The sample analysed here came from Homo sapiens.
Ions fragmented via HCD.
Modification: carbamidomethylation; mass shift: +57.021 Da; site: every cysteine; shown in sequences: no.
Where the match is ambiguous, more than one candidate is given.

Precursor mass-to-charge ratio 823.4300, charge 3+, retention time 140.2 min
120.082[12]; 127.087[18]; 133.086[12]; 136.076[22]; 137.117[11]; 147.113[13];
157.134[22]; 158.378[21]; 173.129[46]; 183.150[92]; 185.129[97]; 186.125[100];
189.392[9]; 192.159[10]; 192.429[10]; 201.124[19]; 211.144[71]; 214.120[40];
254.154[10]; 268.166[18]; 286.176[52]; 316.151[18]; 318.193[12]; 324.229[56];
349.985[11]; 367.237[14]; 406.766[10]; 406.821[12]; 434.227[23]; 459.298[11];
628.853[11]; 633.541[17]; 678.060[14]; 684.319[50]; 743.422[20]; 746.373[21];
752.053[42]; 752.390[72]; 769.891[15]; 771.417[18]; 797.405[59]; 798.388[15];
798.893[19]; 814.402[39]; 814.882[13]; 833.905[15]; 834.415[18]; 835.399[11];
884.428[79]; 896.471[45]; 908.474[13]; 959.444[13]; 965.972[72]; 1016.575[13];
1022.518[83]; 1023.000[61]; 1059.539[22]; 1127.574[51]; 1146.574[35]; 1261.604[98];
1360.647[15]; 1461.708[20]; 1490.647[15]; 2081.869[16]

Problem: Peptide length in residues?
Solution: Peptide length = 22 residues.

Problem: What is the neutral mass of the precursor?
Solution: Neutral mass: 2467.268 Da; formula: (m/z − 1.00728) × 3.

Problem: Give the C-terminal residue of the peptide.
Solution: K = lysine.

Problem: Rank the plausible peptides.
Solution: LARWQPAIATVDSYVISYTGEK
Probability correct: 90%

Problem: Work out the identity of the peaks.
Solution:
  136.076 immonium Y
  147.113 y1
  157.134 a2
  185.129 b2
  268.166 int IAT-H2O
  286.176 int IAT
  316.151 y3-NH3
  434.227 y4
  684.319 y6
  797.405 y7
  814.402 y15-H2O^2+
  896.471 y8
  1059.539 y9
  1146.574 y10
  1261.604 y11
  1360.647 y12
  1461.708 y13

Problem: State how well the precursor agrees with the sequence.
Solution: theoretical_mz=823.4322; error=-2.7 ppm.

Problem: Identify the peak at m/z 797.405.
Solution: The peak at m/z 797.405 is y7: the last 7 residues (ISYTGEK), charge 1+.

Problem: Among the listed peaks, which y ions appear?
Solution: y1, y4, y6, y7, y8, y9, y10, y11, y12 and y13.